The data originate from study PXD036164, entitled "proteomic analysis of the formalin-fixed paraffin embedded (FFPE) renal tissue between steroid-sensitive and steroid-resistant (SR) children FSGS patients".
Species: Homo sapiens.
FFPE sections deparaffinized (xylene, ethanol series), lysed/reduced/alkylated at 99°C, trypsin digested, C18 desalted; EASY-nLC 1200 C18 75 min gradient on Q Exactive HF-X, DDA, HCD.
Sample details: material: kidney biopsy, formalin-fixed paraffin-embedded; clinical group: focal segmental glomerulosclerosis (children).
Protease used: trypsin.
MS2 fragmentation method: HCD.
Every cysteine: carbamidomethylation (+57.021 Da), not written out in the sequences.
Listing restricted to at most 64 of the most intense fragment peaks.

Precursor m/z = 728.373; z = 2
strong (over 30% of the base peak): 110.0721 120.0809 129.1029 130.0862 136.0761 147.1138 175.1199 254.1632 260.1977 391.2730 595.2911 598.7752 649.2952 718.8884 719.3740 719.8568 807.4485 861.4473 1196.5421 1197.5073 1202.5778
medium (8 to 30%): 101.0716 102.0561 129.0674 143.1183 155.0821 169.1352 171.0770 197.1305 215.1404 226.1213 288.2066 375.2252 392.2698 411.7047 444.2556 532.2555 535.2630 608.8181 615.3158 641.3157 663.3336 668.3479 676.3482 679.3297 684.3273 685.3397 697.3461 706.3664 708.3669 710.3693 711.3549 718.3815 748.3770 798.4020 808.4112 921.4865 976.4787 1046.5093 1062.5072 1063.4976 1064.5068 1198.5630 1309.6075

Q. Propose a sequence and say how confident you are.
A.
* PRPEDIVNCDLK	0.99

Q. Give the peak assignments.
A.
- y1+, 147.11
- y2+, 260.20
- y3+, 375.23
- y4+, 535.26
- y5+, 649.30
- y6+, 748.38
- y7+, 861.45
- y8+, 976.48
- y10+, 1202.58
- b2+, 254.16
- b5+, 595.29
- b6+, 708.37
- b7+, 807.45
- b8+, 921.49
- b10+, 1196.54
- b10++, 598.78
- b11+, 1309.61
- y1-H2O+, 129.10
- y1-NH3+, 130.09
- b9-H2O+, 1063.50
- b9-H2O++, 532.26
- p-H2O++, 719.37
- p-NH3++, 719.86
- immonium E, 102.06

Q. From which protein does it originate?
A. Alpha-parvin (PARVA, Q9NVD7), residues 344 to 355.

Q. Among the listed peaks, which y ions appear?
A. y1, y2, y3, y4, y5, y6, y7, y8 and y10.

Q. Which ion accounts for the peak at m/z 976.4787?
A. m/z 976.4787 is due to y8+, that is, the last 8 residues (DIVNCDLK), charge 1+.

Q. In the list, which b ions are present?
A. b2, b5, b6, b7, b8, b10 and b11.